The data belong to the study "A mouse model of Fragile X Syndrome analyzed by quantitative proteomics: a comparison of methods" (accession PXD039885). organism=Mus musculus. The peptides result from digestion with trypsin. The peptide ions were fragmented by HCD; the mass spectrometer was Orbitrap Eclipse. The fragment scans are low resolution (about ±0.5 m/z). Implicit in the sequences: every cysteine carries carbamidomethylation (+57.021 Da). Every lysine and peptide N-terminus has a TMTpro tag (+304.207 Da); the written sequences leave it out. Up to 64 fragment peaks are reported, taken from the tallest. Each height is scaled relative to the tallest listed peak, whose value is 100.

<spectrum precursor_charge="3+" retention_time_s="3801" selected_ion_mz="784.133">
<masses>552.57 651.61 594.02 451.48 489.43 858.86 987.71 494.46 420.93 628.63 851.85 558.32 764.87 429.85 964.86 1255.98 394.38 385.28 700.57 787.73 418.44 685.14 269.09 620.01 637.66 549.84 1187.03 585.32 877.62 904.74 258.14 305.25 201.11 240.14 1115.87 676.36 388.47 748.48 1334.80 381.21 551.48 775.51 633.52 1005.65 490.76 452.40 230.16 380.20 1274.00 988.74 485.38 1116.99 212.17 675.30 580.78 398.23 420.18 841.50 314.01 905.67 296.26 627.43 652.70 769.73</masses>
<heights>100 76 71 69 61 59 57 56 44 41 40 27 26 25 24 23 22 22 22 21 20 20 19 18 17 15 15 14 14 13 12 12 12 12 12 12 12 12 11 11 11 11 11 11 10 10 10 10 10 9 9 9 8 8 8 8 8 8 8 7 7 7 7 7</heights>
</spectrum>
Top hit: LAPNSAEQASILSLVTK, very high, 99%
Formula: C92[13C]14H182N22[15N]4O32 | Backbone bonds with an ion: 14 of 16 | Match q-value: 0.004 | Protein match: Interleukin enhancer-binding factor 2 (Ilf2, Q9CXY6) | Organism: Mus musculus | Measured neutral mass: 2349.377 Da | Termini: one end was not made by the enzyme
Assignments:
552.57 y2
651.61 y3
594.02 b9^2
451.48 y1
489.43 b2
858.86 b6
987.71 b7
494.46 b7^2
628.63 b10-18^2
851.85 y5
964.86 y6
700.57 b4
787.73 b5
418.44 b1
685.14 b11-18^2
637.66 b10^2
1115.87 b8
633.52 y3-18
452.40 y1 isotope
988.74 b7 isotope
1116.99 b8 isotope
652.70 y3 isotope
769.73 b5-18